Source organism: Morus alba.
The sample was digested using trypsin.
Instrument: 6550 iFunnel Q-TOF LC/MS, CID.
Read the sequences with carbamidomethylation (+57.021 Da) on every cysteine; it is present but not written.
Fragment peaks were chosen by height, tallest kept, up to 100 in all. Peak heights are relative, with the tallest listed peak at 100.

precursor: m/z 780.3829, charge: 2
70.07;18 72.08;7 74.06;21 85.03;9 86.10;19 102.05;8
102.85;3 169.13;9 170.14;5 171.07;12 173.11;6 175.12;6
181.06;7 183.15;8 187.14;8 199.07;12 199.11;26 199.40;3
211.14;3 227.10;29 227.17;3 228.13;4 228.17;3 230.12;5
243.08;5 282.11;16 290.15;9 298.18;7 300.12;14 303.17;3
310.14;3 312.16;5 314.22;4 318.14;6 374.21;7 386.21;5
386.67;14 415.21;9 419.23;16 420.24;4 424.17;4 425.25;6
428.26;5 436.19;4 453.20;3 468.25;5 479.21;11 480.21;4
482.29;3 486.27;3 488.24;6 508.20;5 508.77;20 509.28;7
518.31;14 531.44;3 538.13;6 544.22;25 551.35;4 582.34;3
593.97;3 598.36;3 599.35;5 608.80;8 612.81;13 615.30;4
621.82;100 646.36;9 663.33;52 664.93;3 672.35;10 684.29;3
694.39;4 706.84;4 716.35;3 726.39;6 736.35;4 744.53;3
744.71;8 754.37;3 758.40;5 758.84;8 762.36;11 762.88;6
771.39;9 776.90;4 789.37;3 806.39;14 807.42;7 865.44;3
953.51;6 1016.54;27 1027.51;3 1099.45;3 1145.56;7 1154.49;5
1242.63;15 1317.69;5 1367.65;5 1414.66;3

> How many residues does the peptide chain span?
13 residues long.

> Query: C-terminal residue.
Arginine (R).

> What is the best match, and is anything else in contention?
ESTPEPLCQVMLR
Certainty: firm, 99%

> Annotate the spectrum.
621.82 (y10++), 663.33 (y11-H2O++), 227.10 (PE internal), 1016.54 (y8+), 199.11 (TP internal), 544.22 (b5+), 508.77 (y8++), 86.10 (imm L/I), 70.07 (imm P), 1242.63 (y10+), 518.31 (y4+), 300.12 (b3-H2O+), 806.39 (y6+), 612.81 (y10-H2O++), 199.07 (b2-H2O+), 672.35 (y11++), 646.36 (y5+), 771.39 (precursor-H2O++), 102.05 (a1+), 1145.56 (y9+), 72.08 (imm V), 175.12 (y1+), 318.14 (b3+), 1367.65 (b12-H2O+), 736.35 (b7-H2O+), 706.84 (y12-H2O++), 754.37 (b7+), 789.37 (y6-NH3+)

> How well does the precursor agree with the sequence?
Compared with the calculated m/z (780.3815), the error amounts to +1.9 ppm.